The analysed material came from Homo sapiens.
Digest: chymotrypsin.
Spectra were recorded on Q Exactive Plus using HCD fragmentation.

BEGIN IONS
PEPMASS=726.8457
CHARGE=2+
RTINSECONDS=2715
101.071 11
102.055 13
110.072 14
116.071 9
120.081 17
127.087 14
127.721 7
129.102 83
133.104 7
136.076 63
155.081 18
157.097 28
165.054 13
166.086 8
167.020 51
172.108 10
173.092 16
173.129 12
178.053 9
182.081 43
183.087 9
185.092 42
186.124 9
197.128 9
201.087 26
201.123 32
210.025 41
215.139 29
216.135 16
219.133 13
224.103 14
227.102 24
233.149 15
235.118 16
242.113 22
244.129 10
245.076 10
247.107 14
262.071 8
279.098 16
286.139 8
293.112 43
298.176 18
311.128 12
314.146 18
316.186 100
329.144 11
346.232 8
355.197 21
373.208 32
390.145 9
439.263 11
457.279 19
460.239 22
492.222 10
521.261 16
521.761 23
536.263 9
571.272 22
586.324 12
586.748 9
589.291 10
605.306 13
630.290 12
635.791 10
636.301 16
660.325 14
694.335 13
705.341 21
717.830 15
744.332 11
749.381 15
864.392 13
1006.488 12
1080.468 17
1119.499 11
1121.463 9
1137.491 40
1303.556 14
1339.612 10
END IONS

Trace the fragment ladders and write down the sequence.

At charge 2+, a precursor m/z of 726.8457 gives a neutral mass of 1451.677 Da.

y ladder, read from the C-terminal end, beginning with water plus a proton (19.018):
y2 219.133: +200.115 = a gap, perhaps L/I + S, or T + V
y3 316.186: +97.053 = P
y4 373.208: +57.022 = G
y5 460.239: +87.031 = S
y6 589.291: +129.052 = E
y? 1339.612: +750.321 = a gap (residues unknown)
Delta mass, final y ion to intact peptide (MH+): 113.07 = L/I

Starting from a proton (1.007), the b series reads from the N-terminus:
b2 201.123: +200.116 = a gap, perhaps L/I + S, or T + V
b4 457.279: +256.156 = a gap, perhaps K + Q
b5 586.324: +129.045 = E
b6 749.381: +163.057 = Y
b? 1080.468: +331.087 = a gap (residues unknown)
b? 1137.491: +57.023 = G
What remains between the final b ion and the whole peptide (MH+, less water)? 297.18 = a gap (residues unknown)

Given the precursor mass, the b ion at 201.123 and the y ion at 1339.612 break bonds that are 87.04 apart: S
Given the precursor mass, the b ion at 749.381 and the y ion at 589.291 break bonds that are 115.02 apart: D

Together the steps give LS[256.156 Da]EYDESGP[200.115 Da], with each open stretch written as its mass. I and L are not distinguished.

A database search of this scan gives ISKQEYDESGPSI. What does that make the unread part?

The gap of 256.156 is KQ, calculated 256.154.
The gap of 200.115 is SI, calculated 200.116.
Calculated mass 1451.678 Da; observed 1451.677 Da.

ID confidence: 0.99
Fragment ions: 101.071 [imm Q]; 102.055 [imm E]; 136.076 [imm Y]; 173.129 [a2]; 201.123 [b2]; 219.133 [y2]; 224.103 [internal SGP-H2O]; 242.113 [internal SGP]; 298.176 [y3-H2O]; 316.186 [y3]; 329.144 [internal SGPS]; 355.197 [y4-H2O]; 373.208 [y4]; 439.263 [b4-H2O]; 457.279 [b4]; 460.239 [y5]; 571.272 [y6-H2O]; 586.324 [b5]; 589.291 [y6]; 717.830 [precursor-H2O++]; 749.381 [b6]; 1080.468 [b9]; 1119.499 [b10-H2O]; 1137.491 [b10]; 1303.556 [b12-H2O]; 1339.612 [y12]